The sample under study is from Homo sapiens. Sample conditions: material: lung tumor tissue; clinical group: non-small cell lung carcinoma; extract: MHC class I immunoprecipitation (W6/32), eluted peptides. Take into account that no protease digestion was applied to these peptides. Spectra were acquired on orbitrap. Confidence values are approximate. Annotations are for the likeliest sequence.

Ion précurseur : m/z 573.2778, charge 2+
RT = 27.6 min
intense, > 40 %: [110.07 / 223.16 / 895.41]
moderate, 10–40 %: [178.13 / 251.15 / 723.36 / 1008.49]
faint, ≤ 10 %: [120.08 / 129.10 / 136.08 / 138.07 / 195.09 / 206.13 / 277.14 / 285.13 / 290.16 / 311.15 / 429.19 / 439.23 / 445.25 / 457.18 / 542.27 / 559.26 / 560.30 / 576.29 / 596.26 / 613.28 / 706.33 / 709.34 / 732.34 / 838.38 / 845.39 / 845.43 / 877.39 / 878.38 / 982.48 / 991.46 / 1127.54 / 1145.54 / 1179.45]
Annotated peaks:
110.07: imm(H)
120.08: imm(F)
136.08: imm(Y)
223.16: a2
251.15: b2
285.13: int. FH
290.16: b3-H2O
439.23: y3
457.18: int. GDFH
559.26: y4-NH3
576.29: y4
706.33: y5-NH3
723.36: y5
838.38: y6
877.39: y7-H2O
878.38: y7-NH3
895.41: y7
991.46: y8-NH3
1008.49: y8
1145.54: p
Proposed sequence: HLGDFHRTY (near certain)
Mods: none; Theoretical neutral mass: 1144.5414 Da; Precursor mass error: -0.3 ppm; From protein: Proteasome inhibitor PI31 subunit (PSMF1, Q92530); Position in protein: 116-124; Taxon: Homo sapiens; Precursor neutral mass: 1144.541 Da